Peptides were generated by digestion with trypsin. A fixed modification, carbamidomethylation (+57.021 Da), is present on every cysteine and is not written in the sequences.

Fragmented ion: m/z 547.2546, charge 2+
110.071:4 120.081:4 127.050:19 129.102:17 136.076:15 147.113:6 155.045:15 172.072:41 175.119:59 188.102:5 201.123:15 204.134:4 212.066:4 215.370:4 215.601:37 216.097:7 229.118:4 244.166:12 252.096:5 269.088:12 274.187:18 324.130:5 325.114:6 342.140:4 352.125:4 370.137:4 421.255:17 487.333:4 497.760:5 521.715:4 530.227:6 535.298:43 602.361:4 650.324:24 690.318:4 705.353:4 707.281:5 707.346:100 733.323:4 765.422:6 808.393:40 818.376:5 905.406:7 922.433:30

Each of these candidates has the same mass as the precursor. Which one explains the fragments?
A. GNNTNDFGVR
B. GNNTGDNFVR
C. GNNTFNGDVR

Which one? B, GNNTGDNFVR. The counts of b and y ions that match are 6 for A, 9 for B and 6 for C.

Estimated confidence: 99%
Peak assignments:
imm. F	120.081
b2-NH3	155.045
b2	172.072
y1	175.119
NT-CO internal	188.102
NT internal	216.097
b3-NH3	269.088
y2	274.187
b4-NH3	370.137
y3	421.255
y4	535.298
y5	650.324
y6-NH3	690.318
y6	707.346
y7	808.393
y8-NH3	905.406
y8	922.433